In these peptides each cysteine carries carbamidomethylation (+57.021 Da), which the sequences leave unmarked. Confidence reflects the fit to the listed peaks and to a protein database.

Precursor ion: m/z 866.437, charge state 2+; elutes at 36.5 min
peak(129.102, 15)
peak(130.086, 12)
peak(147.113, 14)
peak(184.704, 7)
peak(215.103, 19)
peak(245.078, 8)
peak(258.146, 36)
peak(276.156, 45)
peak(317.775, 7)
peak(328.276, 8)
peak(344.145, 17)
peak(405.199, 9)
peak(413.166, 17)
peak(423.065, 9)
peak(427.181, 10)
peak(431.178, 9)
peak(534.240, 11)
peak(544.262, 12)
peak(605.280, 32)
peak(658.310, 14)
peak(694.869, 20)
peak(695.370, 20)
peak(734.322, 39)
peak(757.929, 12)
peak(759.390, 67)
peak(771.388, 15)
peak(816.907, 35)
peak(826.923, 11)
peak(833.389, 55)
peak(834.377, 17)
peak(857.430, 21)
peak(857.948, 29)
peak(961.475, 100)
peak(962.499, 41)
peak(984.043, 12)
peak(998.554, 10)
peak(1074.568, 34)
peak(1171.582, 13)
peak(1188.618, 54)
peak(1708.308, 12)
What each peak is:
147.113 → y1
276.156 → y2
405.199 → y3
534.240 → y4
605.280 → y5
734.322 → y6
833.389 → y7
961.475 → y8
1074.568 → y9
1188.618 → y10
694.869 → y12(2+)
759.390 → y13(2+)
816.907 → y14(2+)
215.103 → b2
344.145 → b3
431.178 → b4
544.262 → b5
658.310 → b6
771.388 → b7
998.554 → b9
129.102 → y1-H2O
130.086 → y1-NH3
258.146 → y2-H2O
1171.582 → y10-NH3
413.166 → b4-H2O
857.430 → precursor-H2O(2+)
245.078 → DE internal
695.370 → y12(2+)+i
Putative peptide: VDESLNIKVEAEEEK
ID confidence: almost certain
PTMs: none
Calculated monoisotopic mass: 1730.8574 Da
Bonds covered: 14 of 14
Source protein: AT-rich interactive domain-containing protein 4B (ARID4B, Q4LE39)
Position in protein: 510-524
Observed mass: 1730.859 Da
Residues whose order the peaks leave open: none

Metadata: The material is from Homo sapiens. The proteins had been digested by trypsin. Precursors were fragmented using HCD.